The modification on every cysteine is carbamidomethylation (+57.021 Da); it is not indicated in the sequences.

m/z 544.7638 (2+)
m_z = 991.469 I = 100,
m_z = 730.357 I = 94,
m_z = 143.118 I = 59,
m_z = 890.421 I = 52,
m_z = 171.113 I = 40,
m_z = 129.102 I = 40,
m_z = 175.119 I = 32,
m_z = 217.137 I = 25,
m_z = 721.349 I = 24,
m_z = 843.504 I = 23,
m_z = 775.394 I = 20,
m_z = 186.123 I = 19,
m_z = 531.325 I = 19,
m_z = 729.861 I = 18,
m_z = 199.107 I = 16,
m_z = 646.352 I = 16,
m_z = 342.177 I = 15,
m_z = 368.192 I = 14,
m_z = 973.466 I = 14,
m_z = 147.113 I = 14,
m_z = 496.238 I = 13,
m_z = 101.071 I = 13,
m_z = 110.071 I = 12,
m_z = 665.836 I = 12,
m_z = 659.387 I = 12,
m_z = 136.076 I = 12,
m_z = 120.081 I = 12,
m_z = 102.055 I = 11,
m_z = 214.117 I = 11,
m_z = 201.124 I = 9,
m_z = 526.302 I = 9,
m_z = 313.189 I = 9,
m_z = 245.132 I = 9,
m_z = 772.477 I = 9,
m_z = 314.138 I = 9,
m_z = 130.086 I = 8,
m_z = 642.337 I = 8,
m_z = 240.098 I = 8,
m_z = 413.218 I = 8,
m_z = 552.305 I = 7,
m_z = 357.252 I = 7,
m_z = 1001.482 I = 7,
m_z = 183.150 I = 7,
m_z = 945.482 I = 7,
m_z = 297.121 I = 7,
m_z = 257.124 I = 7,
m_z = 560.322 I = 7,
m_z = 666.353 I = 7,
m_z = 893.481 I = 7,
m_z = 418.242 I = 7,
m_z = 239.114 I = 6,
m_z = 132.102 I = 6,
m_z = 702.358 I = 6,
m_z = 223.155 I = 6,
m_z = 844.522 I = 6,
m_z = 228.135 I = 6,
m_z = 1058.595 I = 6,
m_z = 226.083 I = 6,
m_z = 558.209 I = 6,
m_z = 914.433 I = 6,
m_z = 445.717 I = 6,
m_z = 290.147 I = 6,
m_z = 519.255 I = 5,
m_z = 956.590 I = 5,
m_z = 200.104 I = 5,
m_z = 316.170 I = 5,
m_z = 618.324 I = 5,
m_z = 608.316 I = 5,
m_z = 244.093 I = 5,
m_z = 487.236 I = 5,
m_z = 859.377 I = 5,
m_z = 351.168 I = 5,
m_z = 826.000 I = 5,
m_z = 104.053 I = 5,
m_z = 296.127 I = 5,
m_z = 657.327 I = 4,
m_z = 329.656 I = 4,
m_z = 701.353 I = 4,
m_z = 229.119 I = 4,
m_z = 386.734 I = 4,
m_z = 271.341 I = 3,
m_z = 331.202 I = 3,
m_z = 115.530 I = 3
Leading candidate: PTDEDLKDR
Confidence in the match: 0.99
Competing matches: none in contention
Modified residues: none | Monoisotopic mass: 1087.5146 Da | Precursor mass error: -1.4 ppm | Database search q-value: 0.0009 | Protein match: Heterogeneous nuclear ribonucleoprotein U-like protein 1 (HNRNPUL1, Q9BUJ2) | Position in protein: 533-541 | Species: Homo sapiens | Specificity: one end was not made by the enzyme
Peak labels: 102.055: immonium E; 171.113: a2; 175.119: y1; 199.107: b2; 290.147: y2; 296.127: b3-H2O; 314.138: b3; 418.242: y3; 445.717: y7 2+; 487.236: y8-H2O 2+; 496.238: y8 2+; 531.325: y4; 558.209: b5; 646.352: y5; 775.394: y6; 890.421: y7; 973.466: y8-H2O; 991.469: y8

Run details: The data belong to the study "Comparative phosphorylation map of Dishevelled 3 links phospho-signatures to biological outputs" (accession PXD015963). Sample source (organism): Homo sapiens. Sample conditions: strain: HEK293T; material: cells, anti-FLAG immunoprecipitate (DVL3 gel band); genotype: FLAG-DVL3 overexpression; treatment: CK2α co-expression; extract: unenriched digest. The enzyme used for digestion was trypsin. Fragmentation by HCD; spectra measured on LTQ Orbitrap Elite.